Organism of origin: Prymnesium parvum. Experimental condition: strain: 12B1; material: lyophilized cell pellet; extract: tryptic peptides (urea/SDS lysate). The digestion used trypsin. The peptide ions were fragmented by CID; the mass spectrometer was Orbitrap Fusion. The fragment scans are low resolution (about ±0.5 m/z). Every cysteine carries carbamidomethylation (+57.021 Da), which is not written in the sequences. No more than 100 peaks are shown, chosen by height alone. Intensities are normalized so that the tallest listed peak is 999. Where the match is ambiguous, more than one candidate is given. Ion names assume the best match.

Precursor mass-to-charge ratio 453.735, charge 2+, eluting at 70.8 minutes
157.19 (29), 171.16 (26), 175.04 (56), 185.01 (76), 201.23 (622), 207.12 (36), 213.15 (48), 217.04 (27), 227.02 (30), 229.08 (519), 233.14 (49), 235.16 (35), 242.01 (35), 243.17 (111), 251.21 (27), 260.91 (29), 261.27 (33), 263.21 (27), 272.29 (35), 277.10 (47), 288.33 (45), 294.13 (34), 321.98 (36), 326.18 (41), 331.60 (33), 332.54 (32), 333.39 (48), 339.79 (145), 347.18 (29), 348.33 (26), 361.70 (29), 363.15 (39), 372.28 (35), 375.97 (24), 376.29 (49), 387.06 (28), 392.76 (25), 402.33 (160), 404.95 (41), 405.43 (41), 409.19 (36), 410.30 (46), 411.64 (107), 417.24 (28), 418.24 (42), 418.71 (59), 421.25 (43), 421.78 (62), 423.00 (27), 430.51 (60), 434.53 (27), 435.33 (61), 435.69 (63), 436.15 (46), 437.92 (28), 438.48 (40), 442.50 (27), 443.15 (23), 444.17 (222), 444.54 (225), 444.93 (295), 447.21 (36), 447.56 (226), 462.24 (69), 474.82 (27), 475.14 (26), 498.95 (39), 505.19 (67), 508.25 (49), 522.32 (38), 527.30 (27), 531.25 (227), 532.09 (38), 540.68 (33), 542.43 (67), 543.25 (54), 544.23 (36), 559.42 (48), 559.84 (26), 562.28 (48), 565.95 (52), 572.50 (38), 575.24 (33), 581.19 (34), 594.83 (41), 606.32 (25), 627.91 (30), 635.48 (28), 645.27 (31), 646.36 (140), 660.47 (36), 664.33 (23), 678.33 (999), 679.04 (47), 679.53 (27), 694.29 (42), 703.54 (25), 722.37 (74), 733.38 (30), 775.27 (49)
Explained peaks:
175.04	y1
402.33	y4
531.25	y5
678.33	y6
339.79	y6 2+
229.08	b2
505.19	b4
562.28	b5
201.23	a2
444.93	p-H2O 2+
532.09	y5 isotope
Best hit: DIFEGGIR
Confidence in the match: high
Competing matches: n/a
Calculated mass: 905.4607 Da | Share of listed intensity explained: 43% | Bonds covered: 5 of 7 | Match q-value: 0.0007 | From protein: Sulfatase N-terminal domain-containing protein (AB1Y20_017051, A0AB34IBI5) | Protein positions: 292-299 | Species: Prymnesium parvum | Precursor neutral mass: 905.455 Da | Order not fixed by the main ion series: D1-I2, G6-I7